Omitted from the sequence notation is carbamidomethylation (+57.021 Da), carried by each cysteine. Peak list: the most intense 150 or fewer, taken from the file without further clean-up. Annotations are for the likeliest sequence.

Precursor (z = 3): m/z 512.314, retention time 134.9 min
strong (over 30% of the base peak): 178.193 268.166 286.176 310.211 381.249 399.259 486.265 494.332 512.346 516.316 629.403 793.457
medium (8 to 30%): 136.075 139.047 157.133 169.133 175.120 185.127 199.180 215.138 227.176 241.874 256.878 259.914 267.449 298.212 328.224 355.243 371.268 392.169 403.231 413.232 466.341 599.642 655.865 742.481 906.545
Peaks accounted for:
175.12  y1+
403.23  y3+
516.32  y4+
629.40  y5+
742.48  y6+
486.27  b4+
793.46  b7+
906.55  b8+
Leading candidate: RTEVPPLLLILDR [0.99]
PTMs: none | Calculated monoisotopic mass: 1533.9243 Da | Explained intensity: 26% | Bond coverage: 6 of 12 | Measured neutral mass: 1533.920 Da | Stretches of unproven order: R1-V4, P5-L7, L11-D12

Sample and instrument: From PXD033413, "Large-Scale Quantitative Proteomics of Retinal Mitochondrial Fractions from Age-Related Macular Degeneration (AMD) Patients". The analysed material came from Homo sapiens. Sample conditions: material: retinal pigment epithelium, organelle-enriched fraction; clinical group: no AMD (Minnesota Grading System stage 1). The peptides come from proteins digested with trypsin. The peptides were measured on Orbitrap Fusion Lumos.